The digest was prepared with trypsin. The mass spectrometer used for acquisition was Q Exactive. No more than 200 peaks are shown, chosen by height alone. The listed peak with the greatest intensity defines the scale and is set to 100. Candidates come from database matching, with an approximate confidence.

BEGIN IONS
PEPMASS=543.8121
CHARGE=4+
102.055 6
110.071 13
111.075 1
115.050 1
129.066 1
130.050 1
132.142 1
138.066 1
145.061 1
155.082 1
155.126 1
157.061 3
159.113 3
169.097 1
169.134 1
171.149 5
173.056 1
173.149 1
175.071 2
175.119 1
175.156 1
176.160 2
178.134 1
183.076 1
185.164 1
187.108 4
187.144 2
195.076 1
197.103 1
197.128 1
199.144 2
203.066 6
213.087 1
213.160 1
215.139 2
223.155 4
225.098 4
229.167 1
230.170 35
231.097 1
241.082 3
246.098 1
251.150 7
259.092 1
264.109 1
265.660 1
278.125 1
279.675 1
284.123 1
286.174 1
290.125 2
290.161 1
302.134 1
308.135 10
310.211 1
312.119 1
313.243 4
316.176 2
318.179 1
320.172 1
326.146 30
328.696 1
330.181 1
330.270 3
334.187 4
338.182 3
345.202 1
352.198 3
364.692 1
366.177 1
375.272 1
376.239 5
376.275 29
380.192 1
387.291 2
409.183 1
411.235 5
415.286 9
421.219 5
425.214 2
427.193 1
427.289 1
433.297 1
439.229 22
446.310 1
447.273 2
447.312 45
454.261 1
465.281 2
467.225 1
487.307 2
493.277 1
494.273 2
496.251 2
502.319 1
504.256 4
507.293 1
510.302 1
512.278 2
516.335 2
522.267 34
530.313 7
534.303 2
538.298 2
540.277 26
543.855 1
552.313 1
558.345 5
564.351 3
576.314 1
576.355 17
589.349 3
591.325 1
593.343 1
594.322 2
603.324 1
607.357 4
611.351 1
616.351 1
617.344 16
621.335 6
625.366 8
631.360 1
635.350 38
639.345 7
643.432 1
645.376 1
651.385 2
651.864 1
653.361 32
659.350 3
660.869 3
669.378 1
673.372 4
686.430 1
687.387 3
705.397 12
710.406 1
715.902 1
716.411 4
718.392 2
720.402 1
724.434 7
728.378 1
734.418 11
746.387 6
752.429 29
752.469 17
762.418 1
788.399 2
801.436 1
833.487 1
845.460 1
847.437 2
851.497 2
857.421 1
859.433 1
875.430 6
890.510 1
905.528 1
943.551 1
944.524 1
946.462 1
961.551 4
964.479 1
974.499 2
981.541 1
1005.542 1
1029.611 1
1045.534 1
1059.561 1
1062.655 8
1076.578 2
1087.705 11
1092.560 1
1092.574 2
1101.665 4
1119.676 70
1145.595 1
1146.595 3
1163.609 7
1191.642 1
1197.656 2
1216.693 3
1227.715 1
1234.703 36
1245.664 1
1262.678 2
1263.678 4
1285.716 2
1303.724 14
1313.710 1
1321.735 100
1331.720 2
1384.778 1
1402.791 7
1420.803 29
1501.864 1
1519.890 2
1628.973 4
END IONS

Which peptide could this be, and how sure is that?
TSHITIVVSDGK[+229.1629]EEAK[+229.1629] 0.99

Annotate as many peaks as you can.
102.055 Imm-E; 110.071 Imm-H; 111.075 Imm-H 13C; 145.061 internal DG-CO; 159.113 internal VS-CO; 169.097 internal VS-H2O; 171.149 internal VV-CO; 173.056 internal DG; 175.071 internal SD-CO; 185.164 internal IV-CO; 187.108 internal VS; 187.144 internal IT-CO; 197.103 internal SH-CO; 197.128 internal IT-H2O; 199.144 internal VV; 203.066 internal SD; 213.160 internal IV; 215.139 internal IT; 223.155 internal HI-CO; 225.098 internal SH; 230.170 cleaved tag; 231.097 internal EE-CO; 241.082 internal EE-H2O; 251.150 internal HI; 259.092 internal EE; 279.675 y3-H2O++; 284.123 internal VSD-H2O; 286.174 internal VVS; 302.134 internal VSD; 308.135 b3-H2O; 318.179 b6-H2O++; 320.172 internal SHI-H2O; 326.146 b3; 334.187 internal HIT-H2O; 338.182 internal SHI; 352.198 internal HIT; 376.275 y1; 387.291 internal GK[+229.1629]-CO; 411.235 a4; 415.286 internal GK[+229.1629]; 421.219 b4-H2O; 427.289 internal ITIV; 439.229 b4; 447.312 y2; 465.281 internal HITI; 487.307 internal K[+229.1629]E; 507.293 y10+++; 512.278 a5; 522.267 b5-H2O; 530.313 internal DGK[+229.1629]; 540.277 b5; 558.345 y3-H2O; 576.355 y3; 616.351 internal K[+229.1629]EE; 617.344 internal SDGK[+229.1629]; 625.366 a6; 635.350 b6-H2O; 653.361 b6; 673.372 internal GK[+229.1629]EE; 687.387 y4-H2O; 705.397 y4; 724.434 a7; 734.418 b12++; 752.429 b7; 833.487 b8-H2O; 851.497 b8; 1062.655 y5; 1092.574 b11-H2O; 1101.665 y6-H2O; 1119.676 y6; 1216.693 y7-H2O; 1234.703 y7; 1303.724 y8-H2O; 1321.735 y8; 1402.791 y9-H2O; 1420.803 y9; 1501.864 y10-H2O

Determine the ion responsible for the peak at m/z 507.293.
At m/z 507.293 the ion is y10+++, which denotes the last 10 residues (VVSDGKEEAK), charge 3+.

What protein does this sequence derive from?
Large ribosomal subunit protein uL22 (rplV, Q99S26), residues 100 to 115.

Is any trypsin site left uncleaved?
1 in total, after K12.

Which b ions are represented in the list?
b3, b4, b5, b6, b7, b8 and b12.